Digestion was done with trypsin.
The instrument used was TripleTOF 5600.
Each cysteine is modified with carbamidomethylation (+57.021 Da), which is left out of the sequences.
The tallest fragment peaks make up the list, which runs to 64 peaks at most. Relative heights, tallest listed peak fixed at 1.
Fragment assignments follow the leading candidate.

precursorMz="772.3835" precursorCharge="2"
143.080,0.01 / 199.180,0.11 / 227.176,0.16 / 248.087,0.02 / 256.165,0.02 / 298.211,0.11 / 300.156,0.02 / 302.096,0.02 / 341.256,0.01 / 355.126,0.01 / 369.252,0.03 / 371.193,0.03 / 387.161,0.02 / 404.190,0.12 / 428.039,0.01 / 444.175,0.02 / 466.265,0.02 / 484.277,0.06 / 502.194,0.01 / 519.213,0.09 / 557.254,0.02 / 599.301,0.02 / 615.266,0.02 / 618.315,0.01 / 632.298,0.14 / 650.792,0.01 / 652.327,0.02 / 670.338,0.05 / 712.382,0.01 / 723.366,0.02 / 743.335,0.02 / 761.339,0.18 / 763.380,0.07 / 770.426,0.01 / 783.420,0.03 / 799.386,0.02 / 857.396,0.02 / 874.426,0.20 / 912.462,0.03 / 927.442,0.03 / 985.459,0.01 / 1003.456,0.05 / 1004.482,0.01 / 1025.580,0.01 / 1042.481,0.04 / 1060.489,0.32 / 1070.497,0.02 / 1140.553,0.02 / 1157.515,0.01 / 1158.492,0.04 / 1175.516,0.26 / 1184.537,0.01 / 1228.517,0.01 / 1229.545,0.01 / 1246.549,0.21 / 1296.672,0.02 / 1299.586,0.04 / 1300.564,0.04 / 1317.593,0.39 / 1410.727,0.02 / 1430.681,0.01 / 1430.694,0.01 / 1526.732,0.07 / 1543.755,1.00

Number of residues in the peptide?
It contains 14 residues.

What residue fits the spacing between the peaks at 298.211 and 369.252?
The interval measures 71.041 and matches alanine (A), residue mass 71.037.

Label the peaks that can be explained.
y2 +ND at 248.087 | y3 +R at 404.190 | y4 +D at 519.213 | y5 +L at 632.298 | y6 +E at 761.339 | y7 +L at 874.426 | y8 +E at 1003.456 | y9 +G at 1060.489 | y10 +D at 1175.516 | y11 +A at 1246.549 | y12 +A at 1317.593 | y13 +L at 1430.681 | b2 +LL at 227.176 | b3 +A at 298.211 | b4 +A at 369.252 | b5 +D at 484.277 | b7 +GE at 670.338 | b8 +L at 783.420 | b9 +E at 912.462 | b12 +LDR at 1296.672 | b13 +N at 1410.727 | y3-17 at 387.161 | y4-17 at 502.194 | y5-17 at 615.266 | y6-18 at 743.335 | y7-17 at 857.396 | y8-18 at 985.459 | y9-18 at 1042.481 | y10-18 at 1157.515 | y10-17 at 1158.492 | y11-17 at 1229.545 | y12-18 at 1299.586 | y12-17 at 1300.564 | y12-17^2+ at 650.792 | b5-18 at 466.265 | b7-18 at 652.327 | a2 at 199.180 | a4 at 341.256 | parent-18^2+ at 763.380 | parent at 1543.755 | int(AA) at 143.080 | int(LAA) at 256.165 | int(GEL) at 300.156 | int(DGE) at 302.096 | int(LAAD) at 371.193

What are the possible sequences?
{"LLAADGELELDRND": "99%"}

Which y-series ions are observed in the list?
y2, y3, y4, y5, y6, y7, y8, y9, y10, y11, y12 and y13.

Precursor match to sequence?
The calculated m/z is 772.3836, so the error is -0.1 ppm.

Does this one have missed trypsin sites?
1 altogether: after R12.

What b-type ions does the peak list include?
b2, b3, b4, b5, b7, b8, b9, b12 and b13.